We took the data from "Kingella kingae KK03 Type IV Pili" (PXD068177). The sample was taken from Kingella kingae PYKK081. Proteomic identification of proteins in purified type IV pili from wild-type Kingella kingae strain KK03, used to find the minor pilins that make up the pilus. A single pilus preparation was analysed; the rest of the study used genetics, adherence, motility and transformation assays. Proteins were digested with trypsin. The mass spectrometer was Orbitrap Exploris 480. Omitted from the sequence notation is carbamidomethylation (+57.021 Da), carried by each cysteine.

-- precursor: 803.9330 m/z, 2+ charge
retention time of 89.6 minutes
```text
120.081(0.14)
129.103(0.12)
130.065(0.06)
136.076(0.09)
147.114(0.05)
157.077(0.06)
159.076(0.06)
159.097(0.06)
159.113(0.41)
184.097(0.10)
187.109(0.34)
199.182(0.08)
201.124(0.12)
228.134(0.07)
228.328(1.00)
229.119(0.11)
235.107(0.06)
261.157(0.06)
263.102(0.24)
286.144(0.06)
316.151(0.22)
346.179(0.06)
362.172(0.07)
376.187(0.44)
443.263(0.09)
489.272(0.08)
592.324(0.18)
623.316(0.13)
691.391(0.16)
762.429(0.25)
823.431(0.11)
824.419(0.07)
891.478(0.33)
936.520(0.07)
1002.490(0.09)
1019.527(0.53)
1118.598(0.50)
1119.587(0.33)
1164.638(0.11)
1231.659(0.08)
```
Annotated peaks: imm(F) = 120.081; int DL-CO = 201.124; int VQ = 228.134; int DL = 229.119; a2 = 235.107; b2 = 263.102; y3 = 346.179; b3 = 376.187; b4 = 489.272; y5 = 592.324; y6 = 691.391; y7 = 762.429; y8 = 891.478; y9-NH3 = 1002.490; y9 = 1019.527; y10 = 1118.598; y11 = 1231.659
What it could be:
  FDLIVQEAVFVNGR (confidence 0.99)
Modifications: none; Molecular formula: C74H115N19O21; Bonds covered: 9 of 13; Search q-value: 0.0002; From protein: Periplasmic chaperone (NCTC10529_00620, A0AAX2J3F3); Position in protein: 140-153; Species: Kingella kingae; Observed mass: 1605.851 Da; Residues whose order the peaks leave open: F1-D2, F10-V11, N12-R14